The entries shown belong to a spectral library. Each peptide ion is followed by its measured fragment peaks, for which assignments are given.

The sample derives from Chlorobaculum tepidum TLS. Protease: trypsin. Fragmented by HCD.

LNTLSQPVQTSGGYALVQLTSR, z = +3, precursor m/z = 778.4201
<peaks>
183.1131   7
187.1446   7 int(TL-CO)
197.1289   15 int(PV)
198.0877   8 int(NT-H2O)
211.1081   8 b2-NH3
212.1033   7 int(QT-H2O)
215.1395   8 int(TL)
216.0983   19 int(NT)
228.1348   41 b2
230.1141   7 int(QT)
262.1516   23 y2
283.1771   5
284.1611   6
292.1305   5 int(GYA)
294.1454   5
311.1721   36 b3-H2O
315.1673   6
325.1878   33 int(QPV)
329.1828   42 b3
341.2192   7 int(LVQ)
363.2001   30 y3
394.2094   7
398.2047   7
408.2243   8
412.2200   7 int(SQPV)
424.2563   12 b4-H2O
426.2358   9 int(LSQP)
442.2667   9 b4
476.2839   37 y4
508.2521   8
511.2882   7 b5-H2O
526.2625   11
529.2979   5 b5
586.3293   7 y5-H2O
587.3159   9 y5-NH3
604.3422   78 y5
621.3372   9
622.3220   6
639.3470   21 b6-H2O
640.3383   9
641.3303   6
657.3569   21 b6
703.4103   100 y6
731.8875   7 y14-H2O²⁺
762.3760   9
816.4946   80 y7
836.4570   5 b8-NH3
838.9529   6 y16²⁺
853.4847   10 b8
861.4101   11
870.5095   5 y8-NH3
887.5312   89 y8
893.9754   5 y17-H2O²⁺
974.4927   5
1050.5919   20 y9
1053.6122   7
1107.6156   22 y10
1124.6501   10
1164.6367   52 y11
1251.6688   40 y12
1283.6537   7 b13
1352.7164   45 y13
1463.7579   8 y14-NH3
1480.7755   16 y14
</peaks>
Conf.: 99%

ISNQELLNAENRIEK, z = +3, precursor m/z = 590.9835
<peaks>
197.1284   11
199.1805   7
201.1232   25 b2
202.0820   16 int(SN)
214.1550   7
215.1390   9 int(EL-CO)
226.0823   12
243.1085   25 int(NQ)
243.1335   7 int(EL)
258.1085   14 int(QE)
258.1445   11 y2-H2O
276.1553   10 y2
303.1773   9
313.1145   11
330.1412   11 int(SNQ)
355.1251   10
371.1927   9 int(QEL)
372.1516   21 int(NQE)
424.1461   6
425.1300   7
442.1575   12
459.1833   25 int(SNQE)
485.2355   9 int(NQEL)
487.2573   20 y8²⁺
503.2579   7
512.5995   7
512.9305   8
537.2305   7
543.7991   27 y9²⁺
554.2576   6 b5-H2O
555.2420   7 b5-NH3
572.2692   15 b5
600.3412   30 y10²⁺
655.8561   7 y11-H2O²⁺
659.3841   23 y5
664.8629   22 y11²⁺
685.3517   8 b6
719.8864   7 y12-H2O²⁺
720.3820   21 y12-NH3²⁺
728.8915   16 y12²⁺
729.3932   16 y12²⁺+i
777.3996   9 y13-NH3²⁺
785.9130   31 y13²⁺
788.4259   30 y6
789.4155   10
812.4097   8
820.9174   27 y14-NH3²⁺
827.4011   7
829.4282   71 y14²⁺
829.9303   79 y14²⁺+i
842.4400   6 y7-NH3
845.4127   7
859.4631   43 y7
904.4274   11
940.4848   9
956.4821   21 y8-NH3
958.4935   8
973.5061   100 y8
1069.5673   13 y9-NH3
1071.5801   6
1086.5908   63 y9
1182.6373   9 y10-NH3
1199.6737   35 y10
1328.7167   23 y11
</peaks>
Conf.: 99%

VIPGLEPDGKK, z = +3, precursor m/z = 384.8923
<peaks>
183.1129   3
185.0925   3 int(PD-CO)
185.1285   3
185.1651   100 a2
186.1239   24 int(GK)
197.1289   4
201.1233   3
204.1347   5
209.0926   6 int(EP-H2O)
213.0872   9 int(PD)
213.1601   17 b2
215.1389   3 int(LE-CO)
219.1494   4
225.0433   14
227.1035   4 int(EP)
229.1194   3
230.1493   3
231.0798   3
239.0953   9
240.1710   7
243.1345   6 int(LE)
244.1653   4
268.1662   36 int(IPG)
270.1094   10 int(PDG)
272.6587   3 y5²⁺
273.0293   5
275.2086   6 y2
282.0137   3
283.1412   11
286.1408   4
295.1043   3
299.0630   4
300.1555   3 int(GLE)
301.1510   5 int(DGK)
311.1349   4
321.4943   3
322.6620   3
332.2302   37 y3
351.2019   3
367.1999   3
367.2356   3 b4
368.2288   3
369.2143   12
379.1969   3
380.1946   16
381.1403   3
397.2097   27 int(PGLE)
398.2056   24 int(PDGK)
416.2167   6
447.2583   12 y4
470.7608   8 y9²⁺
526.3000   9 y5-H2O
527.2498   4
544.3114   60 y5
544.3544   4
609.2924   3 int(PGLEPD)
631.5786   3
655.3457   14 y6-H2O
673.3550   10 y6
786.4347   5 y7
825.4477   5 y8-H2O
843.4617   32 y8
963.4014   3
975.4413   3
</peaks>
Conf.: 99%

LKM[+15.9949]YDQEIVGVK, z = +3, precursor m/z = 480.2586
<peaks>
183.1125   7
185.1284   6
185.1646   33 int(IV-CO)
197.1282   8
201.1230   16
211.1440   6
212.1389   9
213.1594   18 int(IV)
215.1387   13 int(EI-CO)
223.1078   7
229.1179   13
241.0817   8
242.1861   15 b2
243.1336   15 int(EI)
244.0920   9 int(DQ)
246.1810   18 y2
262.6494   9
270.1811   13 int(IVG)
283.1111   13 int(M[+15.9949]Y-CO)
288.2029   10
291.1335   9
303.2026   89 y3
311.1059   14 int(M[+15.9949]Y)
325.2236   7 b3-CH4SO
334.1596   11 b5²⁺
341.2548   7
342.6730   7
353.2188   8
362.1357   7
389.2209   13 b3
402.2713   100 y4
426.1328   15 int(M[+15.9949]YD)
457.7837   6
467.1955   6
490.2303   7
505.2742   7
515.3553   46 y5
524.2898   7 a4
552.2861   8 b4
554.2286   17 int(KM[+15.9949]YD)
564.2527   6
596.3517   8
604.3384   6
606.2971   6
622.8329   7
626.3873   7 y6-H2O
635.2932   18
644.3984   34 y6
654.8316   8 y11-NH3²⁺
663.3359   6 y11²⁺
667.3128   19 b5
717.4246   10
730.4437   8
737.4207   8
745.4212   9
748.3774   30
755.4301   21 y7-NH3
772.4572   11 y7
795.3768   14 b6
846.4750   8
870.4625   7 y8-NH3
907.3893   11 b7-NH3
924.4116   17 b7
1033.5261   6 y9-NH3
</peaks>
Conf.: 99%